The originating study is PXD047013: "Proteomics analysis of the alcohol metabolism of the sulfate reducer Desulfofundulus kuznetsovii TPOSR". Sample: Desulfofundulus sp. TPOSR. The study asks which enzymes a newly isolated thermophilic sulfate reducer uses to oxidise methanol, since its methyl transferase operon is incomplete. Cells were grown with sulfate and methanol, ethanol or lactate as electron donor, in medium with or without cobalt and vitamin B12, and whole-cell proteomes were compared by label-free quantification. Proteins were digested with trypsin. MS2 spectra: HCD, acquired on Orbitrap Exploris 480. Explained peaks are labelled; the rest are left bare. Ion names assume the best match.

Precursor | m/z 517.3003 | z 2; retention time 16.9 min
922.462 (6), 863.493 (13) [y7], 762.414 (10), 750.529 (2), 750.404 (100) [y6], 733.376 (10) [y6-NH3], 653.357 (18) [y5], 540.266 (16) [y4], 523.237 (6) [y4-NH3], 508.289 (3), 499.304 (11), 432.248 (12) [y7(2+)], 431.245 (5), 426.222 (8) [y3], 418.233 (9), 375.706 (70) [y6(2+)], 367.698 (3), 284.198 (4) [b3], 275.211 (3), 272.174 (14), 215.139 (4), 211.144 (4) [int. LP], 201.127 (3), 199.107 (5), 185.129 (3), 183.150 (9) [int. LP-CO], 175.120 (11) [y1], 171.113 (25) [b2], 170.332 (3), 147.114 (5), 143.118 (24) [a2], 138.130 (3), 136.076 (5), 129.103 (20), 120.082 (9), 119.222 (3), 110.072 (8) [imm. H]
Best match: GILPLNHNR [likely] / GLLPLNHNR [unlikely]
Observed mass: 1032.586 Da